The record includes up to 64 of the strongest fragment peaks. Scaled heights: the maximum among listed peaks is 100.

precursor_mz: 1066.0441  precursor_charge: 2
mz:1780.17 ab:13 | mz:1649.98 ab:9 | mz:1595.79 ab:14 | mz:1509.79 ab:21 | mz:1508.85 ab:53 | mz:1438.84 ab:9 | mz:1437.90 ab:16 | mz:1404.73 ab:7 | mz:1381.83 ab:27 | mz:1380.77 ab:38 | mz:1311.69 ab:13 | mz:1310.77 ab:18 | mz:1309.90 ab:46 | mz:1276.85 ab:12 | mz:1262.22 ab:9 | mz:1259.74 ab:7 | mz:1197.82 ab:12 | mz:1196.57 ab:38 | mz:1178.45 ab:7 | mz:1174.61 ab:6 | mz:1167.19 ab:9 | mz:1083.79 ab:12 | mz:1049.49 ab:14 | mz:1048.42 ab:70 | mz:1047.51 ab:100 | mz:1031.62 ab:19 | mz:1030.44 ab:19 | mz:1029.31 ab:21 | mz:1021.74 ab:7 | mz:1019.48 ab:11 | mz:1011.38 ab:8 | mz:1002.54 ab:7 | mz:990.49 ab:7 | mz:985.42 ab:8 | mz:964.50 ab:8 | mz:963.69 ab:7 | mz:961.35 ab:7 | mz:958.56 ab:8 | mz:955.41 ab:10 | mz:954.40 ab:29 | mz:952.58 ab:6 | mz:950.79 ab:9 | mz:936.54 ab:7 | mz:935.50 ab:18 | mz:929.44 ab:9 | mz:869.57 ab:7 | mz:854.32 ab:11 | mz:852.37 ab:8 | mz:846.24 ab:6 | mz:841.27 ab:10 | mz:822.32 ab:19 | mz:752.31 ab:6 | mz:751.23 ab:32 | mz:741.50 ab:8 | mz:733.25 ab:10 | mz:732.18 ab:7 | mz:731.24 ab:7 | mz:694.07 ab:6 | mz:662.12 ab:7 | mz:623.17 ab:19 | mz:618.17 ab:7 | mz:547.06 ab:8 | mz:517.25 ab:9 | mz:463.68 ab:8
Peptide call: (pyro)-QATITTELIEIIAGASALM(ox)DA, probability 0.99
Modified residues: cyclisation to pyroglutamate on the N-terminus and oxidation on M19 | Formula: C92H155N21O34S | Monoisotopic mass: 2130.0766 Da | Mass error: -1.4 ppm | Protein: F-ATPase gamma subunit (CHLRE_15g635850v5, A0A2K3CWG2) | Residues: 323-343 | Organism: Chlamydomonas reinhardtii | Precursor neutral mass: 2130.074 Da | Residues the ladder does not order: Q1-L8, A17-L18, M19-A21
Peak annotations:
mz:1780.17 ab:13 <b18> | mz:1649.98 ab:9 <b17-NH3> | mz:1595.79 ab:14 <b16> | mz:1509.79 ab:21 <b15+i> | mz:1508.85 ab:53 <b15> | mz:1438.84 ab:9 <b14+i> | mz:1437.90 ab:16 <b14> | mz:1404.73 ab:7 <none> | mz:1381.83 ab:27 <b13+i> | mz:1380.77 ab:38 <b13> | mz:1311.69 ab:13 <none> | mz:1310.77 ab:18 <b12+i> | mz:1309.90 ab:46 <b12> | mz:1276.85 ab:12 <none> | mz:1262.22 ab:9 <none> | mz:1259.74 ab:7 <none> | mz:1197.82 ab:12 <none> | mz:1196.57 ab:38 <b11> | mz:1178.45 ab:7 <b11-H2O> | mz:1174.61 ab:6 <none> | mz:1167.19 ab:9 <none> | mz:1083.79 ab:12 <b10> | mz:1049.49 ab:14 <none> | mz:1048.42 ab:70 <none> | mz:1047.51 ab:100 <none> | mz:1031.62 ab:19 <none> | mz:1030.44 ab:19 <none> | mz:1029.31 ab:21 <none> | mz:1021.74 ab:7 <none> | mz:1019.48 ab:11 <none> | mz:1011.38 ab:8 <none> | mz:1002.54 ab:7 <none> | mz:990.49 ab:7 <none> | mz:985.42 ab:8 <none> | mz:964.50 ab:8 <none> | mz:963.69 ab:7 <none> | mz:961.35 ab:7 <none> | mz:958.56 ab:8 <none> | mz:955.41 ab:10 <b9+i> | mz:954.40 ab:29 <b9> | mz:952.58 ab:6 <none> | mz:950.79 ab:9 <none> | mz:936.54 ab:7 <none> | mz:935.50 ab:18 <y10> | mz:929.44 ab:9 <none> | mz:869.57 ab:7 <none> | mz:854.32 ab:11 <none> | mz:852.37 ab:8 <none> | mz:846.24 ab:6 <none> | mz:841.27 ab:10 <b8> | mz:822.32 ab:19 <y9> | mz:752.31 ab:6 <y8+i> | mz:751.23 ab:32 <y8> | mz:741.50 ab:8 <none> | mz:733.25 ab:10 <y8-H2O> | mz:732.18 ab:7 <none> | mz:731.24 ab:7 <none> | mz:694.07 ab:6 <y7> | mz:662.12 ab:7 <none> | mz:623.17 ab:19 <y6> | mz:618.17 ab:7 <none> | mz:547.06 ab:8 <none> | mz:517.25 ab:9 <none> | mz:463.68 ab:8 <none>

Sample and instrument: The sample analysed here came from Chlamydomonas reinhardtii. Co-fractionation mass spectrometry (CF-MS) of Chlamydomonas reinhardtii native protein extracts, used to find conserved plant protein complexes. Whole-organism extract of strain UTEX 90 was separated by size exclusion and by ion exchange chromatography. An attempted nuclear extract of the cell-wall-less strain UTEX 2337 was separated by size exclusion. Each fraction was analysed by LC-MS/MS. Cleavage enzyme: trypsin. Fragmentation mode: CID. Fragments were measured at unit resolution, so match them within 0.5 m/z.